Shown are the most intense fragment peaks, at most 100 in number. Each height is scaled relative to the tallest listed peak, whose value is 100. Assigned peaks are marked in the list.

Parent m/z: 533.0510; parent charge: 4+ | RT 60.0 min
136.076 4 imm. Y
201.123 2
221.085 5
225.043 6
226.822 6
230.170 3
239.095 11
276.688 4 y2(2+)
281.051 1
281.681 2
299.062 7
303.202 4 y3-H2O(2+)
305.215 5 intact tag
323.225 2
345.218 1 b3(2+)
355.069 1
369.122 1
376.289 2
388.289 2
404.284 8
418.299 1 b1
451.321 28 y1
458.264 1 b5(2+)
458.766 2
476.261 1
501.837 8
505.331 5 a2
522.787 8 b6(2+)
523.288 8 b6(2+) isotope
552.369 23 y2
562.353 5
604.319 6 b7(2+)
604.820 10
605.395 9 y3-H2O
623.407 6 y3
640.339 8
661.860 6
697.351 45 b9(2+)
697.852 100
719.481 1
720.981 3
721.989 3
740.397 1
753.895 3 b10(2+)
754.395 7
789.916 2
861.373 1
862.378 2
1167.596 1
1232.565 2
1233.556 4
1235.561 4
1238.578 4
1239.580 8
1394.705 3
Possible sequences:
1) (+304.21)-IDRPEEYADIATK(+304.21) [very strong]
Modified residues: a TMTpro tag on the N-terminus and a TMTpro tag on K13; Calculated monoisotopic mass: 2128.1661 Da; Error: +4.1 ppm; Matched intensity: 40%; Backbone bonds with an ion: 9 of 12; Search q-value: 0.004; Neutral mass: 2128.175 Da; Residues the ladder does not order: D2-R3, P4-E5, A8-D9

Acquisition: The digest was prepared with trypsin. Acquisition was done on Orbitrap Fusion Lumos.